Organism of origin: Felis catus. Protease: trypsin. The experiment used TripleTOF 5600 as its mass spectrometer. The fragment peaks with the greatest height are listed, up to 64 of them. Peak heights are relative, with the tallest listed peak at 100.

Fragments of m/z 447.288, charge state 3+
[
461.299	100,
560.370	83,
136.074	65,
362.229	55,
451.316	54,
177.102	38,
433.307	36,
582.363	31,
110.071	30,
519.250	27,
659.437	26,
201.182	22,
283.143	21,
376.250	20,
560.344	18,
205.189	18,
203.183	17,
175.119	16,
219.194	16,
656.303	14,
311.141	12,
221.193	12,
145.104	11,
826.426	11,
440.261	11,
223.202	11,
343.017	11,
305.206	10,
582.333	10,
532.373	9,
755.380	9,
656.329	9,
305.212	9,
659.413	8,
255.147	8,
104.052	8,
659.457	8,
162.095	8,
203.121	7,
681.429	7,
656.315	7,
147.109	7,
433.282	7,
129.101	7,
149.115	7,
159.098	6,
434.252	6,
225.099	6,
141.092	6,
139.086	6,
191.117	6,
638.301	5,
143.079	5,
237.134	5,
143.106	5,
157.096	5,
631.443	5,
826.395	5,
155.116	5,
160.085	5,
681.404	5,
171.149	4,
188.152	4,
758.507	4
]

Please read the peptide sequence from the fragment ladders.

A neutral mass of 1338.842 Da follows from the precursor at m/z 447.288 with charge 3+.

y series, read from the C-terminus, starting from water plus a proton (19.018):
y1 451.316: +432.298 = K(+304.21)
y2 582.363: +131.047 = M
y3 681.429: +99.066 = V
Remainder from the last y ion to MH+: 658.42 = an open gap

Reading the b ions from the N-terminus, with a proton (1.007) as the start:
b1 362.229: +361.222 = G with the terminal +304.21
b2 461.299: +99.070 = V
b3 560.370: +99.071 = V
b4 659.437: +99.067 = V
b5 758.507: +99.070 = V
MH+ - H2O - last b ion: 563.33 = maybe K(+304.21) + M; order not shown

Peptide: [iTRAQ8plex]-GVVVVMK[iTRAQ8plex] | calculated mass: 1338.852 Da.

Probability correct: 99%
Peak annotations:
mz,ion
104.052,imm(M)
305.212,cleaved tag
362.229,b1
433.307,a2
451.316,y1
461.299,b2
532.373,a3
560.370,b3
582.363,y2
631.443,a4
659.437,b4
681.429,y3
758.507,b5